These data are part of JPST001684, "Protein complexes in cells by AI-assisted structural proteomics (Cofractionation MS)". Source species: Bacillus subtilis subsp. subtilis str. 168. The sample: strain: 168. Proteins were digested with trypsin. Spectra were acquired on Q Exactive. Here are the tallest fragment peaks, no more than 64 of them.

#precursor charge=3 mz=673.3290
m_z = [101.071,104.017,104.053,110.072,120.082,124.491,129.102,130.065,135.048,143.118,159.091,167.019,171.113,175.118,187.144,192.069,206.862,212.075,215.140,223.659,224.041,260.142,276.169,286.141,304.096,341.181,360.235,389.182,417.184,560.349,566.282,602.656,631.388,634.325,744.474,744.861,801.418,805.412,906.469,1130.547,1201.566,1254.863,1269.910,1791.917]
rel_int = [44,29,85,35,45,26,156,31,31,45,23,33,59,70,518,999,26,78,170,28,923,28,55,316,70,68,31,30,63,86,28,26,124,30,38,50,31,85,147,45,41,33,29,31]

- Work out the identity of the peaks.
  175.12  y1 +R
276.17  y2 +T
805.41  y8
906.47  y9 +T
1130.55  y11 +SH
744.86  y14++ +WTA
801.42  y15++ +I
171.11  b2 +IG
286.14  b3 +D
417.18  b4 +M
143.12  a2
304.10  int(GDM)
104.05  imm(M)
110.07  imm(H)
159.09  imm(W)

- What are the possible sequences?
  IGDMIWTASHTNGSSAITR
Estimated probability: 0.99
Close rivals: n/a

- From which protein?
  Type II restriction enzyme BsuMI component YdiR (ydiR, O35025), residues 215 to 233.